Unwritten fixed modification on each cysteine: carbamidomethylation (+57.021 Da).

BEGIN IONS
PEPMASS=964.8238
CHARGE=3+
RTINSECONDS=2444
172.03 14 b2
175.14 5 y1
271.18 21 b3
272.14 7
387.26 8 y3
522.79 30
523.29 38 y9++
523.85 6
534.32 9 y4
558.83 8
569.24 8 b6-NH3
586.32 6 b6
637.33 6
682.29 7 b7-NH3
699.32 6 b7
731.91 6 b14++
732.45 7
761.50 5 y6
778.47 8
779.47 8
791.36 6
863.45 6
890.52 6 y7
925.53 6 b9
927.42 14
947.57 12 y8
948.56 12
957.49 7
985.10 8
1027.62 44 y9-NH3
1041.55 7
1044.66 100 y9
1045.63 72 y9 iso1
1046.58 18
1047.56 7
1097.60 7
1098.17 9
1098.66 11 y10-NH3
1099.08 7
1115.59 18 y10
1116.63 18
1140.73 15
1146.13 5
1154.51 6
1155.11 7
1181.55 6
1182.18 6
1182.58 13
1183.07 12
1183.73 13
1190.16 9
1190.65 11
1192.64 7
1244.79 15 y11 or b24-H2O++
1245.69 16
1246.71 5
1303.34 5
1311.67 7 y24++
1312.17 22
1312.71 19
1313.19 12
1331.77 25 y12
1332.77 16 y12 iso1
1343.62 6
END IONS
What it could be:
1) NGVDEAILLDHNGNVSEAPGENIFIVR (confident)
Elemental formula: C125H198N36O43; Calculated mass: 2891.4413 Da; Precursor mass error: +2.8 ppm; Explained intensity: 54%; Taxon: Nitrosopumilus maritimus; Observed mass: 2891.450 Da; Stretches of unproven order: N1-G2, D4-A6, D10-N14, S16-E17, N22-I23, I25-V26

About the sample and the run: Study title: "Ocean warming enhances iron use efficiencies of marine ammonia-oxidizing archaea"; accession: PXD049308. Taxonomy: Nitrosopumilus maritimus SCM1. Sample conditions: strain: SCM1; material: whole cells; medium: trace metal clean medium with 1 mM ammonia. Protein digestion was performed with trypsin. The peptides were measured on Orbitrap Fusion. Fragment m/z values are accurate only to about 0.5.